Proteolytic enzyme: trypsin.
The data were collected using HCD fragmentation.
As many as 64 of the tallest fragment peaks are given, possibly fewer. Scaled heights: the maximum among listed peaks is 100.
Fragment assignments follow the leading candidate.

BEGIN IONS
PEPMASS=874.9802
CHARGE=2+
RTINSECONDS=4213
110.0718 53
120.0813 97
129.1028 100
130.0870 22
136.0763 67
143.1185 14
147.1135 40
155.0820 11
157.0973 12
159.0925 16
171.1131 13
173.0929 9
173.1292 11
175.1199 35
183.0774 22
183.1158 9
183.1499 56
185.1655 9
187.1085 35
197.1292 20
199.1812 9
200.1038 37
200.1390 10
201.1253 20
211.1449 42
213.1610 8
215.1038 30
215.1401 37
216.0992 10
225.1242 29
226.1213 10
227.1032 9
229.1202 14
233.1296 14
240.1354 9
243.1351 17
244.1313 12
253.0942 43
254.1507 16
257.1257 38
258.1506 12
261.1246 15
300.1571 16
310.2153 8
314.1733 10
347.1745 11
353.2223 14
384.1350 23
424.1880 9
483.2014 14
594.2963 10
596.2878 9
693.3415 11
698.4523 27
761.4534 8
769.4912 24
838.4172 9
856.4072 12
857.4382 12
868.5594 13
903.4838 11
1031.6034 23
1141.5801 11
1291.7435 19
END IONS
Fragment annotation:
147.1135: y_1
698.4523: y_6
769.4912: y_7
868.5594: y_8
1291.7435: y_11
215.1038: b_2
314.1733: b_3
129.1028: y_1-H2O
130.0870: y_1-NH3
187.1085: a_2
226.1213: int. VGS-H2O
244.1313: int. VGS
424.1880: int. PYY
594.2963: int. PYYVA
136.0763: Y immonium
Sequence: DVVGSPYYVAPEVLLK, probability 99%
Modified residues: none | Calculated mass: 1747.9396 Da | Mass error: +3.5 ppm | Intensity explained: 31% | Order not shown by the fragments: D1-V2, G4-S5, P6-Y8, P11-L15